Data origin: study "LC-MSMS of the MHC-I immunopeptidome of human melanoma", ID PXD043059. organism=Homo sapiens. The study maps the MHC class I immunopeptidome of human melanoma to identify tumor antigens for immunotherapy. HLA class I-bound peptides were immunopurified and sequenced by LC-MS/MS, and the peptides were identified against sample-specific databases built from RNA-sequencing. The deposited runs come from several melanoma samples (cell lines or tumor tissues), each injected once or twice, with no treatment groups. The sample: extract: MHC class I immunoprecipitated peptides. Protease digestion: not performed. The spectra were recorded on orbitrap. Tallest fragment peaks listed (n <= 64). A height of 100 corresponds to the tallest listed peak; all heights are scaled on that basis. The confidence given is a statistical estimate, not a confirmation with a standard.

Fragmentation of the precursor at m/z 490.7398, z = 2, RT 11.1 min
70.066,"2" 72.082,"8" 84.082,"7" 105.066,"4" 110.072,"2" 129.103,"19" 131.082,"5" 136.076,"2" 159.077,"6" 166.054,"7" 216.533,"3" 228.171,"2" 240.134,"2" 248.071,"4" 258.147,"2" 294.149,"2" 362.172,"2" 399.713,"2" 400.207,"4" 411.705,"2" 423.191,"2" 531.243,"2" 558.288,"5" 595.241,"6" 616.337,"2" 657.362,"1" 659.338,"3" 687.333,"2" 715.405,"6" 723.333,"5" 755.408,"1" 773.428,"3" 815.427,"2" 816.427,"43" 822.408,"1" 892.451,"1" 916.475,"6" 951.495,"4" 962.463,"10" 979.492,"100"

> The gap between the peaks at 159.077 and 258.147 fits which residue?
The gap is 99.070, which matches valine (V), residue mass 99.068.

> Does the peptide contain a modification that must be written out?
Yes (oxidation on M9).

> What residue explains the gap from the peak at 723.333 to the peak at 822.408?
The peaks are 99.075 apart, matching valine (V) with residue mass 99.068.

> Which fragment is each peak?
72.082 -> imm. V | 84.082 -> imm. K-17 | 131.082 -> a2 | 159.077 -> b2 | 166.054 -> y1 | 240.134 -> b3-18 | 258.147 -> b3 | 294.149 -> y2 | 362.172 -> y6^2 | 411.705 -> y7^2 | 423.191 -> y3 | 531.243 -> y5-64 | 558.288 -> b6 | 595.241 -> y5 | 659.338 -> a7 | 687.333 -> b7 | 723.333 -> y6 | 815.427 -> b8 | 822.408 -> y7

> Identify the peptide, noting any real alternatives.
SAVKGDEKM[+15.9949]
Reliability: high, 99%
Next best: none found

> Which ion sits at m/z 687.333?
That's b7 at m/z 687.333, in other words the first 7 residues (SAVKGDE), charge 1+.

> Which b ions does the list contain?
b2, b3, b6, b7 and b8.